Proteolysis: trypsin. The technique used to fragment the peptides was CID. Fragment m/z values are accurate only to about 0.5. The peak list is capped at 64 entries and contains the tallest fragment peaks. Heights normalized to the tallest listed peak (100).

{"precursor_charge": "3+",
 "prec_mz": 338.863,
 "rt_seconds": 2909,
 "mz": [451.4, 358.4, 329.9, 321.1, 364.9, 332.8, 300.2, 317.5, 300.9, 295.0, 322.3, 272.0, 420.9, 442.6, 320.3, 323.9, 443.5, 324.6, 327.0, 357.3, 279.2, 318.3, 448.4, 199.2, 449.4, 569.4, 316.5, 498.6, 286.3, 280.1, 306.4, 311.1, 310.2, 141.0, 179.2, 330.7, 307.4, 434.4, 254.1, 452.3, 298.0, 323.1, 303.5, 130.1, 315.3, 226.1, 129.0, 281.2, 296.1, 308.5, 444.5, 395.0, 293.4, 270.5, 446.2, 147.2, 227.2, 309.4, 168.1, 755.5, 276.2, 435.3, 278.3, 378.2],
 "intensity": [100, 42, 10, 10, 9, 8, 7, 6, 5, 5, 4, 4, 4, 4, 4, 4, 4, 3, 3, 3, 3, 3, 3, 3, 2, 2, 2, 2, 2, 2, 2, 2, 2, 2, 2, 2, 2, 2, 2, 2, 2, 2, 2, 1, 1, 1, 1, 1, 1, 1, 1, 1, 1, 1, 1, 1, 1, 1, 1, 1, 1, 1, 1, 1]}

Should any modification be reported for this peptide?
None.

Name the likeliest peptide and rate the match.
LWDRSPLK
Estimated probability: 99%

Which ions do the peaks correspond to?
357.3 is y3 | 358.4 is y6^2 | 451.4 is y7^2 | 300.2 is b2 | 286.3 is b4^2 | 329.9 is b5^2 | 321.1 is b5-NH3^2 or b5-H2O^2

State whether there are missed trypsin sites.
1 in total, after R4.